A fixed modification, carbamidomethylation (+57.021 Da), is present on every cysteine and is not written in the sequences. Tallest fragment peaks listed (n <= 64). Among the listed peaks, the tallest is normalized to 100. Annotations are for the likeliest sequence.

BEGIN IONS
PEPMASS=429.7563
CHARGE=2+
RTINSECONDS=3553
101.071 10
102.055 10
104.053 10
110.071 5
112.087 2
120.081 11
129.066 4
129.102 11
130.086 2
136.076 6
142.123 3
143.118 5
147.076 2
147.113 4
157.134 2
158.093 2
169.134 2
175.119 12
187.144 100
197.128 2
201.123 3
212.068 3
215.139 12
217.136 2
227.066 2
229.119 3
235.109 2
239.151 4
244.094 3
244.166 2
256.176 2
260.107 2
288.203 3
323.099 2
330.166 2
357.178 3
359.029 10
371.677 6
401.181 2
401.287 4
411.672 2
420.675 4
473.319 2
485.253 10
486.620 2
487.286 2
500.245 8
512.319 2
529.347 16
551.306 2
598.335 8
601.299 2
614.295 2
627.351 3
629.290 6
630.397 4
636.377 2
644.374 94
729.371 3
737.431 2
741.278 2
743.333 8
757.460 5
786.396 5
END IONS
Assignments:
- y1, 175.12
- y2, 288.20
- y3, 401.29
- y4, 529.35
- y5, 644.37
- y6, 757.46
- b2, 215.14
- b3, 330.17
- y1-NH3, 158.09
- y4-NH3, 512.32
- y5-NH3, 627.35
- b2-H2O, 197.13
- a2, 187.14
- int. ID-CO, 201.12
- int. ID, 229.12
- int. DQ, 244.09
- int. IDQ, 357.18
- imm. Q, 101.07
- imm. R-NH3, 112.09
Interpretation: TIDQLLR
Assignment confidence: very high, 99%
Formula: C37H67N11O12
Error: +1.1 ppm
Explained intensity: 60%
Bonds covered: 6 of 6
Precursor neutral mass: 857.498 Da

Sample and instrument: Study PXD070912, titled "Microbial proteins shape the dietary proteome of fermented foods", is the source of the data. Sample conditions: material: tempeh; extract: SDS lysate, S-Trap tryptic peptides. Protease used: trypsin. The measurements used Orbitrap Exploris 480 as the mass spectrometer and HCD for fragmentation.